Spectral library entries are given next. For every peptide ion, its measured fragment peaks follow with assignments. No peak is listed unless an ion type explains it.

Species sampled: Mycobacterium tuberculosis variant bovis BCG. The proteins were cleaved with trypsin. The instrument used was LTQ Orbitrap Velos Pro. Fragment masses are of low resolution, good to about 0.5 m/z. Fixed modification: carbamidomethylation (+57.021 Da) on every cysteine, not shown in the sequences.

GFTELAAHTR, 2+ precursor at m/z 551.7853
177.05 4 a(2)
276.14 12 y(2)
288.22 8 b(3)-H2O
306.23 5 b(3)
413.26 18 y(3)
414.27 4 y(3) 13C
417.12 11 b(4)-H2O
435.22 7 b(4)
440.90 10 y(8)-H2O++
449.86 33 y(8)++
466.27 3 y(4)-H2O
484.29 40 y(4)
485.34 7 y(4) 13C
530.37 14 b(5)-H2O
531.24 3 b(5)-H2O 13C
537.36 7 y(5)-H2O
542.90 100 precursor-H2O++
619.38 7 b(6)
668.43 25 y(6)
669.41 8 y(6) 13C
672.46 4 b(7)-H2O
690.31 5 b(7)
797.47 14 y(7)
798.45 4 y(7) 13C
827.36 9 b(8)
898.50 9 y(8)
899.47 4 y(8) 13C
928.51 3 b(9)
Certainty: 99%

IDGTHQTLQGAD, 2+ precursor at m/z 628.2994
262.11 10 y(3)
372.16 7 y(4)-H2O
390.21 20 y(4)
503.28 12 y(5)
504.45 4 y(5) 13C
505.42 31 y(10)-H2O++
514.31 6 y(10)++
524.30 4 b(5)
526.40 19 b(10)++
561.91 100 b(11)++
604.35 7 y(6)
619.44 41 precursor-H2O++
652.34 10 b(6)
732.43 5 y(7)
753.37 14 b(7)
754.48 3 b(7) 13C
848.44 6 b(8)-H2O
866.49 48 b(8)
867.49 16 b(8) 13C
869.48 3 y(8)
976.51 4 b(9)-H2O
994.52 75 b(9)
995.53 25 b(9) 13C
1009.54 13 y(10)-H2O
1027.64 4 y(10)
1051.55 6 b(10)
Certainty: 99%